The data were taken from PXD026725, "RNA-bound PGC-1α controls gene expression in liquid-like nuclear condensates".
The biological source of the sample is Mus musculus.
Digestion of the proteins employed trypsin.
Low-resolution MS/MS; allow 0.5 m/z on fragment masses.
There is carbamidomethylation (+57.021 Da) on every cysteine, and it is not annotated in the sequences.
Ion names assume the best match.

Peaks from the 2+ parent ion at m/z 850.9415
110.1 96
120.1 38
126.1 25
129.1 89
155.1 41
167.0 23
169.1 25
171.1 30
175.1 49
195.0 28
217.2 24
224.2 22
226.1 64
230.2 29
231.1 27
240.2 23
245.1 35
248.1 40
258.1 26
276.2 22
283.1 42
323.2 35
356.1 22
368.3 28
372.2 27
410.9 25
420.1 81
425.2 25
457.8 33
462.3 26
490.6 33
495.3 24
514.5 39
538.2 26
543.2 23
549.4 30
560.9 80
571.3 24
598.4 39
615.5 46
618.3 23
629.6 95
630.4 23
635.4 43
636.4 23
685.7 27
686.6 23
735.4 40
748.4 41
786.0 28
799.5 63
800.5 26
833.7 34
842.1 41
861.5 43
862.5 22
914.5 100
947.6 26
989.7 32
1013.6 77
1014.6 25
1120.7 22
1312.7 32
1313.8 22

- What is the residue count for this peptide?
  It has 15 residues.

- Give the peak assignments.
  y(1) 175.1, y(5) 549.4, y(7) 799.5, y(8) 914.5, y(8)^2 457.8, y(9) 1013.6, y(10)^2 571.3, y(12) 1312.7, b(2) 276.2, b(9) 989.7, b(9)^2 495.3, b(2)-H2O 258.1, b(3)-NH3 372.2, b(5)-NH3 543.2, a(2) 248.1, p-H2O^2 842.1, imm. F 120.1, y(7) iso1 800.5, y(9) iso1 1014.6, y(12) iso1 1313.8

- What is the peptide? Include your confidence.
  QFLGNKVDSYGGFLR
Match probability: 99%
Lower-ranked matches: nothing close

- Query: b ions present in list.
  b2 and b9.